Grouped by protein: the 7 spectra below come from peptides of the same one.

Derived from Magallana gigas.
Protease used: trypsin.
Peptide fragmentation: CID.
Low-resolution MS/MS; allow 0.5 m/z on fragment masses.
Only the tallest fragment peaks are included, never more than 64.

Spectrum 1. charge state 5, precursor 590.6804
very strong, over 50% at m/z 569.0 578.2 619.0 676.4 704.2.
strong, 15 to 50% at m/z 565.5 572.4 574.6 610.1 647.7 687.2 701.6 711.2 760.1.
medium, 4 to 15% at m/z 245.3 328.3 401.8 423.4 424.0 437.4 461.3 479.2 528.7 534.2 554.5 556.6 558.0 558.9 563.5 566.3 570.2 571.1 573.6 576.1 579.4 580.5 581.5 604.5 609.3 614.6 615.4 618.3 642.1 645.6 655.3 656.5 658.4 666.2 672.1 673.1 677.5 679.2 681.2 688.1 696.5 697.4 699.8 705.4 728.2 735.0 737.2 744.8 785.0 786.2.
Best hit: M(+15.99)TDDGHFASEEIQQKIEELQDRWK (98%)
Ion assignments: 619.0 -> b11(2+) | 572.4 -> y13(3+) | 760.1 -> y18(3+) | 687.2 -> y16(3+) | 423.4 -> y6(2+) | 615.4 -> y14(3+) | 461.3 -> b4-H2O | 479.2 -> b4

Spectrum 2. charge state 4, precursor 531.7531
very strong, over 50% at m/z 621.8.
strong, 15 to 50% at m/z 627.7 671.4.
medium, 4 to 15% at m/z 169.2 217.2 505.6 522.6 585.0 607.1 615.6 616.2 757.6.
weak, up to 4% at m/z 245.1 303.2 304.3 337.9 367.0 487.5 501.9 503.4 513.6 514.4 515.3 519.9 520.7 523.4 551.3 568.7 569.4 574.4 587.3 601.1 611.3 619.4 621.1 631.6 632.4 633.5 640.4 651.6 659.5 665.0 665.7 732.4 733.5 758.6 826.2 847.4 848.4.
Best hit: LMQTHPDQAEQIYEHQR (99%)
Ion assignments: 627.7 -> y15(3+) | 671.4 -> y16(3+) | 585.0 -> y14(3+) | 505.6 -> y12(3+) | 757.6 -> y12(2+) | 217.2 -> a2 | 245.1 -> b2 | 732.4 -> y5

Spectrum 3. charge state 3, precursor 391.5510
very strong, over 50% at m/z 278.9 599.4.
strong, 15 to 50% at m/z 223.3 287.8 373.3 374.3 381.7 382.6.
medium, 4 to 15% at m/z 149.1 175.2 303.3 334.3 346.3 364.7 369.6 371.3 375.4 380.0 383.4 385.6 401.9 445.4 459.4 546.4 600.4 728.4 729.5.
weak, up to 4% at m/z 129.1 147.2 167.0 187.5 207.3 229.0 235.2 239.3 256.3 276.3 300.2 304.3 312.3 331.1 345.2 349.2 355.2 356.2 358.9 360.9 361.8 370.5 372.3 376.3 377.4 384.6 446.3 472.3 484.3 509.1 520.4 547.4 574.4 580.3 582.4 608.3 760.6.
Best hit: VRDLDEAAKR (99%)
Ion assignments: 278.9 -> y5-H2O(2+) | 599.4 -> b5 | 287.8 -> y5(2+) | 374.3 -> y3 | 223.3 -> y4(2+) | 728.4 -> b6 | 385.6 -> precursor-H2O(3+) | 600.4 -> b5 13C | 175.2 -> y1 | 445.4 -> y4 | 303.3 -> y2 | 371.3 -> b3 | 375.4 -> y3 13C | 401.9 -> y7(2+) | 459.4 -> y8(2+) | 729.5 -> b6 13C | 256.3 -> b2 | 446.3 -> y4 13C | 574.4 -> y5

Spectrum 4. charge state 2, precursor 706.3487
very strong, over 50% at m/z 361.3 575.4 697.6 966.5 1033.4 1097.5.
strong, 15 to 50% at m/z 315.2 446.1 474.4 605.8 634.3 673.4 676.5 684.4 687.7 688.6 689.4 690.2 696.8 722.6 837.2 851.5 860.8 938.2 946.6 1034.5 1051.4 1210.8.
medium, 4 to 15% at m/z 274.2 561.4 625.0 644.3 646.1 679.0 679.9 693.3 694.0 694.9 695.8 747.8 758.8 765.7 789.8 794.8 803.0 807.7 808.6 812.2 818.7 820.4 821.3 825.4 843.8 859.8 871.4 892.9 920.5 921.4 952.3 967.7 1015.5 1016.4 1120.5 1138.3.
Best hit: SNLMDEFTISVR (99%)
Ion assignments: 966.5 -> y8 | 361.3 -> y3 | 1097.5 -> y9 | 697.6 -> precursor-H2O(2+) | 575.4 -> y5 | 1033.4 -> b9-H2O | 1051.4 -> b9 | 474.4 -> y4 | 722.6 -> y6 | 851.5 -> y7 | 1210.8 -> y10 | 837.2 -> b7 | 938.2 -> b8 | 315.2 -> b3 | 605.8 -> y10(2+) | 446.1 -> b4 | 690.2 -> b6 | 967.7 -> y8 13C | 921.4 -> b8-NH3 | 820.4 -> b7-NH3 | 920.5 -> b8-H2O | 561.4 -> b5 | 274.2 -> y2 | 1120.5 -> b10-H2O

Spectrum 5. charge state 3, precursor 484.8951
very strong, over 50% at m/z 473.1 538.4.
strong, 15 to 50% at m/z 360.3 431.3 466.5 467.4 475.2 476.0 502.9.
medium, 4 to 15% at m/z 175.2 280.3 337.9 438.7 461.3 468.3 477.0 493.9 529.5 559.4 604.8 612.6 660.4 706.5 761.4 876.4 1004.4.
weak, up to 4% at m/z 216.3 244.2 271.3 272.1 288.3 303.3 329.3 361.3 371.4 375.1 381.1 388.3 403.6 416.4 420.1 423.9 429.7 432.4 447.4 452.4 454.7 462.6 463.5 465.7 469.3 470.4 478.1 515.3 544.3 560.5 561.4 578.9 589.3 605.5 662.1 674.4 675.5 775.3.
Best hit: EDSFKATDQAGQR (99%)
Ion assignments: 538.4 -> b10-H2O(2+) | 360.3 -> y3 | 431.3 -> y4 | 502.9 -> b9-H2O(2+) | 461.3 -> b4-H2O | 604.8 -> y11(2+) | 175.2 -> y1 | 559.4 -> y5 | 337.9 -> y6(2+) | 423.9 -> y8(2+) | 561.4 -> y10(2+) | 361.3 -> y3 13C | 775.3 -> y7 | 674.4 -> y6 | 432.4 -> y4 13C | 303.3 -> y2

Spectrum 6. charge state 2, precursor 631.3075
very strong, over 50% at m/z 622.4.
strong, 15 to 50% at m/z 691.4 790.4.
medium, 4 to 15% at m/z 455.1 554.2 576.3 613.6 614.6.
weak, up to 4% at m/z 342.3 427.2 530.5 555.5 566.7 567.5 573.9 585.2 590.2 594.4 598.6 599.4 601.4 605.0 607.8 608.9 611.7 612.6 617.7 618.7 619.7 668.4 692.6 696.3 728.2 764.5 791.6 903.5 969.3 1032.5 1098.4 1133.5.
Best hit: QTEIVDNWEK (99%)
Ion assignments: 622.4 -> precursor-H2O(2+) | 691.4 -> y5 | 790.4 -> y6 | 554.2 -> b5-NH3 | 455.1 -> b4-NH3 | 576.3 -> y4 | 903.5 -> y7 | 1032.5 -> y8 | 791.6 -> y6 13C | 692.6 -> y5 13C

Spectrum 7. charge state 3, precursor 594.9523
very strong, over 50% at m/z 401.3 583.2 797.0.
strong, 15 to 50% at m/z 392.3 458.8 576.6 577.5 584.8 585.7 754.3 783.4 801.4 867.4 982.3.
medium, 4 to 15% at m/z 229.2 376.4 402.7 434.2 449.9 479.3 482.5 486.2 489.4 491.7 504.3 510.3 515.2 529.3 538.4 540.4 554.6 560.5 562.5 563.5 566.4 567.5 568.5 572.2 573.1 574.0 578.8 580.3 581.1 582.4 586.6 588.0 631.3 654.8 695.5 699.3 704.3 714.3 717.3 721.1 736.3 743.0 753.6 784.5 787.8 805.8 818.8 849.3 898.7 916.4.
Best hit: TASDESYLDPTNLQTK (99%)
Ion assignments: 401.3 -> y7(2+) | 797.0 -> y14-H2O(2+) | 982.3 -> b9 | 801.4 -> y7 | 754.3 -> b7 | 458.8 -> y8(2+) | 783.4 -> y7-H2O | 867.4 -> b8 | 916.4 -> y8 | 805.8 -> y14(2+) | 449.9 -> y8-H2O(2+) | 736.3 -> b7-H2O | 704.3 -> b13(2+) or y6 | 491.7 -> b9(2+) | 434.2 -> b8(2+) | 504.3 -> b5 | 573.1 -> b6-H2O | 515.2 -> y9(2+) | 818.8 -> b15(2+) | 784.5 -> y7-H2O 13C | 489.4 -> y4 | 540.4 -> b10(2+) | 486.2 -> b5-H2O

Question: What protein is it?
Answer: Spectrin alpha chain (CGI_10025721, K1R401).